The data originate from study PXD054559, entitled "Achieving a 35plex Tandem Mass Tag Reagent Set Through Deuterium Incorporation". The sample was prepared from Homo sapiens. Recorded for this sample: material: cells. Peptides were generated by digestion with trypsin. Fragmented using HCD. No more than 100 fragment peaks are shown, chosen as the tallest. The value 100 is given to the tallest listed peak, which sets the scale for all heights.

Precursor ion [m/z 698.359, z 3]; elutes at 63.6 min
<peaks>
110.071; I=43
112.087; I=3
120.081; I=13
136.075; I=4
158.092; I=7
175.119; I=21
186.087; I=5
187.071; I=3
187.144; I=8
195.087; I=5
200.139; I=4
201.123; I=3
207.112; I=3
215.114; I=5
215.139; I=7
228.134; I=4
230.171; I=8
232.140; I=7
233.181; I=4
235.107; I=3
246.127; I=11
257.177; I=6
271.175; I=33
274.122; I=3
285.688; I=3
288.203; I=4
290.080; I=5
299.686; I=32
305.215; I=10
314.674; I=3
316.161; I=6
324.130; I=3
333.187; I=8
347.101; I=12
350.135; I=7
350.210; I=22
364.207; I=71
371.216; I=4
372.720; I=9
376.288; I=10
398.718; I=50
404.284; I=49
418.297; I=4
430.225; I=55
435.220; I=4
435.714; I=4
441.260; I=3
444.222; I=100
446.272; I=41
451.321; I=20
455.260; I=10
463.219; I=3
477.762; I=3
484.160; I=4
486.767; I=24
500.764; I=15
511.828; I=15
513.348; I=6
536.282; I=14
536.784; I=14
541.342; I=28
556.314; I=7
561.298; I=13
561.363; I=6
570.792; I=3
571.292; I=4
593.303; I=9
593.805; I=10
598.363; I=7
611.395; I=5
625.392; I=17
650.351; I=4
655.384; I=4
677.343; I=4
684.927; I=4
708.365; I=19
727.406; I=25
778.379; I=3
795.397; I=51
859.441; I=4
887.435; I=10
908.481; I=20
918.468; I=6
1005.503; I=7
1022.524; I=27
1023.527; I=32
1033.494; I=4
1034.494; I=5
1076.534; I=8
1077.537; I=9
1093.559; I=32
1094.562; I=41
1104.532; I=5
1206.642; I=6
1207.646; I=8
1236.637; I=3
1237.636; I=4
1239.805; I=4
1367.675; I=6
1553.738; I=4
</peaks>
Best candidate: (+304.21)-VHGEC(+57.02)IANLSFDITGR (90%)
Modifications: a TMTpro tag on the N-terminus and carbamidomethylation on C5
Molecular formula: C84[13C]7H146N24[15N]2O28S
Monoisotopic mass: 2092.0696 Da
Explained intensity: 73%
Taxon: Homo sapiens
Neutral mass: 2092.055 Da
Residues whose order the peaks leave open: none
Annotation:
444.22 b5++
364.21 b4++
795.40 y7
404.28 b1
110.07 imm. H
1094.56 y10 iso1
446.27 y4
271.18 b2++
299.69 b3++
1093.56 y10
1023.53 y9 iso1
541.34 b2
1022.52 y9
727.41 b4
175.12 y1
908.48 y8
708.37 y6
500.76 b6++
536.78 b7++ iso1
536.28 b7++
561.30 y5
120.08 imm. F
347.10 internal GEC(+57.02)
246.13 internal C(+57.02)I-CO
887.44 b5
376.29 a1
593.81 b8++ iso1
305.22 tag ion
593.30 b8++
1077.54 y10-NH3 iso1
333.19 y3
187.14 internal IT-CO
1207.65 y11 iso1
1076.53 y10-NH3
158.09 y1-NH3
350.14 internal SFD
232.14 y2
1005.50 y9-NH3
598.36 b3
215.14 internal IT
513.35 a2
316.16 y3-NH3
1206.64 y11
290.08 internal EC(+57.02)
195.09 internal HG
186.09 internal AN
215.11 y2-NH3
228.13 internal NL
859.44 a5
200.14 internal NL-CO
484.16 internal HGEC(+57.02)
435.22 b5-H2O++
112.09 imm. R-NH3
201.12 internal LS
463.22 internal LSFD
187.07 internal GE
778.38 y7-NH3
235.11 internal SF
207.11 internal SF-CO
324.13 internal HGE
274.12 internal C(+57.02)I